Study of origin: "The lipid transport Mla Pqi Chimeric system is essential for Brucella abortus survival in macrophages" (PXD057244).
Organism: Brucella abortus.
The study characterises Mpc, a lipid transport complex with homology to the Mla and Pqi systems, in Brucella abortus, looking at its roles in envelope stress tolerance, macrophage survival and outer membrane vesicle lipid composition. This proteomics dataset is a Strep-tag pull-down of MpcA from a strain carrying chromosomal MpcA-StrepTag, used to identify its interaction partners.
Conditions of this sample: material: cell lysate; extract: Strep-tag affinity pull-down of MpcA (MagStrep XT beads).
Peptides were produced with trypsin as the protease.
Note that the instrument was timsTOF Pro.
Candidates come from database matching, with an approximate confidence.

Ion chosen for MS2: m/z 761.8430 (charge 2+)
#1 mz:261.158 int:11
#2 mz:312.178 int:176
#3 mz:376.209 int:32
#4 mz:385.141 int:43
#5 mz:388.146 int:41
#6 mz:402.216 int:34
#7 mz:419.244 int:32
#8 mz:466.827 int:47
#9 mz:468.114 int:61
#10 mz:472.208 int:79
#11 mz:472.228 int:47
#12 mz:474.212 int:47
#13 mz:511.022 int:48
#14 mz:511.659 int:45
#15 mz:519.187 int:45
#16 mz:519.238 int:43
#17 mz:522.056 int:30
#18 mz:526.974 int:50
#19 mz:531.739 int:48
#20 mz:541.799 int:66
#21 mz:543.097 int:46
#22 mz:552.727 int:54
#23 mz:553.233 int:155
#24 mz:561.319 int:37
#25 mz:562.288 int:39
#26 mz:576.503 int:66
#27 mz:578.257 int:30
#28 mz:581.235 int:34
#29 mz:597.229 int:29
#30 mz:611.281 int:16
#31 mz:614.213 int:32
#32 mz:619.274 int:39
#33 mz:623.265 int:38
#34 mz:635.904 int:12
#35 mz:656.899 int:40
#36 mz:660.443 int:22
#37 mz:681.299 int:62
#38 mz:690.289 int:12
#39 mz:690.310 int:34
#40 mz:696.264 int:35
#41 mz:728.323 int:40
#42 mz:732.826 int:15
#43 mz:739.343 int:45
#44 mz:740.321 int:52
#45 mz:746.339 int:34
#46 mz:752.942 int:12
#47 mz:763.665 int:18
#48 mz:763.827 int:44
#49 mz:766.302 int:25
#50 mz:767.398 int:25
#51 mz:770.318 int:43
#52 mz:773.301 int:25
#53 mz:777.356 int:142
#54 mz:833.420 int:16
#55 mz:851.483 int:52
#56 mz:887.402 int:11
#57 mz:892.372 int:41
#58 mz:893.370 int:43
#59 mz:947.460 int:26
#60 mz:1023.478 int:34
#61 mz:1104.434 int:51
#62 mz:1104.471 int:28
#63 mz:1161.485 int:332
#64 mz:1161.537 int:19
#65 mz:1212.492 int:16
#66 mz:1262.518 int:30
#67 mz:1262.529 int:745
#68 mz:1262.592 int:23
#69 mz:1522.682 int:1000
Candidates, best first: {"FITGPDDSAFC(+57.02)HR": "99%"}
Modified residues: carbamidomethylation on C11
Mass error: +2.9 ppm
Intensity explained: 24%
Bonds covered: 9 of 12
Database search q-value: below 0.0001
Source protein: DUF1737 domain-containing protein (BruAb2_0352, Q579A1)
Residues: 6-18
Taxon: Brucella abortus
Precursor neutral mass: 1521.671 Da
Fragment annotation: b2 = 261.158; y2 = 312.178; y3 = 472.208; y9++ = 552.727; y10++ = 581.235; y4 = 619.274; y5 = 690.310; b7-H2O = 728.323; b7 = 746.339; y6 = 777.356; y7 = 892.372; y7 isotope = 893.370; y9 = 1104.434; y10 = 1161.485; y11 = 1262.518